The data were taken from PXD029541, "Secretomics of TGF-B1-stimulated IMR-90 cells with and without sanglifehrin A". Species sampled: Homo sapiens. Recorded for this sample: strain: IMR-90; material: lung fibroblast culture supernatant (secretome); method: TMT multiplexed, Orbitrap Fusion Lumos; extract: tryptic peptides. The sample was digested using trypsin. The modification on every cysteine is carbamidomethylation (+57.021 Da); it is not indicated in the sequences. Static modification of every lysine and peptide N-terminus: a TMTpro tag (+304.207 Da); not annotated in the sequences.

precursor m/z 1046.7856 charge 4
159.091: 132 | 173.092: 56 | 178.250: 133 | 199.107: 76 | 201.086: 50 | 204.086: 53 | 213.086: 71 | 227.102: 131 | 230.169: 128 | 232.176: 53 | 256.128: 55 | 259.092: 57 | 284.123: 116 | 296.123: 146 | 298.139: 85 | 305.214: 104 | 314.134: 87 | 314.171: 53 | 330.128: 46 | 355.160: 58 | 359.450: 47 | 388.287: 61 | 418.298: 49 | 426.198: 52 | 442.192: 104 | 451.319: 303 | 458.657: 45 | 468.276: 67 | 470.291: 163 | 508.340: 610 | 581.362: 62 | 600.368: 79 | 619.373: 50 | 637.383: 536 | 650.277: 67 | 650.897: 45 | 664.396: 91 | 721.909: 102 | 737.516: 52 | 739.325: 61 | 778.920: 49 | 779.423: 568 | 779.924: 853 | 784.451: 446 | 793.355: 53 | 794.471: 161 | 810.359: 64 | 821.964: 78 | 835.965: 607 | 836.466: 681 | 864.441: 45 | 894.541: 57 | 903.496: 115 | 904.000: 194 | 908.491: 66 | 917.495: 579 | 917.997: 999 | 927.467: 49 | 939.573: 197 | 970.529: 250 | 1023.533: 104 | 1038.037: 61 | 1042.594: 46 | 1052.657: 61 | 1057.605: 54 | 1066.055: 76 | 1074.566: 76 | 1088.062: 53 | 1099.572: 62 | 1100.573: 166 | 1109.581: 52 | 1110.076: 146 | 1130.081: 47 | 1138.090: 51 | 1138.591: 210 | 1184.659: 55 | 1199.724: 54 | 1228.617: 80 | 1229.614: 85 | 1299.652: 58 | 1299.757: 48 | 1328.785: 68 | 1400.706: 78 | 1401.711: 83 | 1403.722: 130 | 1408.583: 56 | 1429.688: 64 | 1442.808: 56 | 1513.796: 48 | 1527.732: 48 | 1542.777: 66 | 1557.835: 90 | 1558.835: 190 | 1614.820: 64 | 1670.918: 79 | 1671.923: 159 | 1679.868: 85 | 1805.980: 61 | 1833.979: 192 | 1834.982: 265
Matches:
1) KSDLFQDDLYPDTAGPEAALEAEEWFEGK - 99%
PTMs: only the fixed ones; Chemical formula: C171[13C]21H286N36[15N]6O61; Calculated monoisotopic mass: 4183.1095 Da; Share of listed intensity explained: 74%; Organism: Homo sapiens; Measured neutral mass: 4183.113 Da; Residues the ladder does not order: S2-D3, P11-D12, T13-A14, P16-E21
Ion assignments:
- y1, 451.32
- y2, 508.34
- y3, 637.38
- y4, 784.45
- y5, 970.53
- y6, 1099.57
- y7, 1228.62
- y8, 1299.65
- b1, 737.52
- b3, 939.57
- b3++, 470.29
- b4, 1052.66
- b5, 1199.72
- b5++, 600.37
- b6++, 664.40
- b7, 1442.81
- b7++, 721.91
- b8, 1557.84
- b8++, 779.42
- b9, 1670.92
- b9++, 835.97
- b10, 1833.98
- b10++, 917.50
- b12++, 1023.53
- b14++, 1109.58
- b15++, 1138.09
- y3-H2O, 619.37
- b10-H2O++, 908.49
- b14-H2O++, 1100.57
- a10, 1805.98
- int. TA, 173.09
- int. PE-CO, 199.11
- int. EA, 201.09
- int. PD, 213.09
- int. PE, 227.10
- int. EE, 259.09
- int. GPE, 284.12
- int. PDT-H2O, 296.12
- int. PEA, 298.14
- int. PDT, 314.13
- int. ALE, 314.17
- int. EAE, 330.13
- int. AGPE, 355.16
- int. PDTAG, 442.19
- imm W, 159.09
- tag ion, 305.21
- b8++ M+1, 779.92
- b9++ M+1, 836.47
- b10++ M+1, 918.00
- y7 M+1, 1229.61
- b9 M+1, 1671.92
- b10 M+1, 1834.98